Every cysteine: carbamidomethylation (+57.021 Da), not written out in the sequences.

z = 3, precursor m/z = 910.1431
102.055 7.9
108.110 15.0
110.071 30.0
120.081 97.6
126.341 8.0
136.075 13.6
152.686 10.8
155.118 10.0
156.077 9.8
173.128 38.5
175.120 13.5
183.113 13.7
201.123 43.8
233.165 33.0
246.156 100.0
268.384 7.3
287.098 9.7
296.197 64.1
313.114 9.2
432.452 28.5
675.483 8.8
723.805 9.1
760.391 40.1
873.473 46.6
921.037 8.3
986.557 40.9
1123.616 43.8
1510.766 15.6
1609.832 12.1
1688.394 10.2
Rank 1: ISLFGNDATSIVNCLHILGQTLDAR
Assignment confidence: 90%
Modified residues: only the fixed ones | Precursor mass error: +2.2 ppm | Share of listed intensity explained: 76% | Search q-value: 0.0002 | From protein: Ryanodine receptor 2 (Ryr2, E9Q401) | Position in protein: 3018-3042 | Measured neutral mass: 2727.407 Da
Peak annotations: [(110.07, "Imm-H"), (120.08, "Imm-F"), (173.13, "a2"), (175.12, "y1"), (183.11, "b2-H2O"), (201.12, "b2"), (246.16, "y2"), (287.10, "GND internal"), (296.20, "b3-H2O"), (760.39, "y7"), (873.47, "y8"), (986.56, "y9"), (1123.62, "y10"), (1510.77, "y13"), (1609.83, "y14")]

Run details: The sample was taken from Mus musculus. The sample: strain: C57BL/6J; material: hippocampus; time: 7 days after status epilepticus induction. The digest was prepared with trypsin. MS used: Q Exactive.